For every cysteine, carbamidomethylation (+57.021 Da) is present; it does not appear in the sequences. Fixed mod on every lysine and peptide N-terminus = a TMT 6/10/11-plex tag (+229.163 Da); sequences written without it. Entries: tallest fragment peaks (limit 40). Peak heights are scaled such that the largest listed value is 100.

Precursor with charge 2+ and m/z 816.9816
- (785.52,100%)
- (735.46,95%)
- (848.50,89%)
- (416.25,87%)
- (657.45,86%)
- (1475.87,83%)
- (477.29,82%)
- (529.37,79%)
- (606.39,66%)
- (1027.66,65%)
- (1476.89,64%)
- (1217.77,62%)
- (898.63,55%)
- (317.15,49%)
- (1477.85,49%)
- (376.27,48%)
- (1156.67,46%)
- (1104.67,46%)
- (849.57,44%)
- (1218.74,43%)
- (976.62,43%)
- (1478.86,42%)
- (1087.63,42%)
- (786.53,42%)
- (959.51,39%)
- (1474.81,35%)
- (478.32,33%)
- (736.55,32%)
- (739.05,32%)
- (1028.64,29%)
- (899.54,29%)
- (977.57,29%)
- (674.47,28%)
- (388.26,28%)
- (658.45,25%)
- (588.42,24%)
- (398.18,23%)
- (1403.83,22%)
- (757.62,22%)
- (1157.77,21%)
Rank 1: SVLQQLEETK, 0.99
Calculated monoisotopic mass: 1631.9500 Da
Cleavages seen: 9 of 9
Protein's organism: Pelagomonas calceolata
Order taken from the database: none
Peak assignments:
b1: 317.15
y1: 376.27
a2: 388.26
b2-H2O: 398.18
b2: 416.25
y2: 477.29
y2 iso1: 478.32
b3: 529.37
y3-H2O: 588.42
y3: 606.39
b4: 657.45
b4 iso1: 658.45
y4: 735.46
y4 iso1: 736.55
b5: 785.52
b5 iso1: 786.53
y5: 848.50
y5 iso1: 849.57
b6: 898.63
b6 iso1: 899.54
y6: 976.62
y6 iso1: 977.57
b7: 1027.66
b7 iso1: 1028.64
y7: 1104.67
b8: 1156.67
b8 iso1: 1157.77
y8: 1217.77
y8 iso1: 1218.74

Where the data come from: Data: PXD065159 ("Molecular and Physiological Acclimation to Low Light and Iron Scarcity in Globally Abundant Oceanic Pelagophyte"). This one is from Pelagomonas calceolata. Experimental condition: strain: CCMP1756; material: cells; medium: Aquil synthetic seawater; mixed conditions: iron replete, deplete and resupply at high and low light, day and night, plus pooled reference; fraction: 10. Proteins were cut into peptides with trypsin. Instrument: LTQ Orbitrap Velos; fragmentation: CID. Low-resolution MS/MS; allow 0.5 m/z on fragment masses.